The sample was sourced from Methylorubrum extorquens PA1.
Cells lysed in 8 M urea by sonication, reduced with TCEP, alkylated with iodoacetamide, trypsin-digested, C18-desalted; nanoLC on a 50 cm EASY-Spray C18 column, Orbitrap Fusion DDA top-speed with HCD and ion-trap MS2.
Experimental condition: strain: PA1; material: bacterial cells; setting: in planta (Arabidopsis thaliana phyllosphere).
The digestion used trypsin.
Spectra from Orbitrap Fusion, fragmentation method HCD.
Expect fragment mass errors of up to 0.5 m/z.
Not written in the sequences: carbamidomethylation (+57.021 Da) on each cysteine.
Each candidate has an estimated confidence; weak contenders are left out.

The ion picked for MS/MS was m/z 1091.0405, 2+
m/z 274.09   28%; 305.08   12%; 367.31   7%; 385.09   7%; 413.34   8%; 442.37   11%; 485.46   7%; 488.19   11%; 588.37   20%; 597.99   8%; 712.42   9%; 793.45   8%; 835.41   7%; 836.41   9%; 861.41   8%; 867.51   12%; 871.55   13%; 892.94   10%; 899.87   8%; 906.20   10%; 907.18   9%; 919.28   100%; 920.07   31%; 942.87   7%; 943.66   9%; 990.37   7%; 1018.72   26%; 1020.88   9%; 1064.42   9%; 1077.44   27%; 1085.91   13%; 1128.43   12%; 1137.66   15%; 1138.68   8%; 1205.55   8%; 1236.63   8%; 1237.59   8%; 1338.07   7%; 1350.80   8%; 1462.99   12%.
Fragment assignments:
b3 274.09
y3 305.08
b5 442.37
y9 861.41
y18++ 919.28
y10 990.37
y11 1137.66
y11 isotope 1138.68
y12 1236.63
y12 isotope 1237.59
Plausible peptides:
- SEGAPGLGYIVFEEEGGALTGK, probability 90%
Monoisotopic mass: 2180.0637 Da; Precursor mass error: +1.2 ppm; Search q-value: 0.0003; Protein's organism: Methylorubrum extorquens; Order not shown by the fragments: S1-G3, G6-I10, E14-L19, T20-K22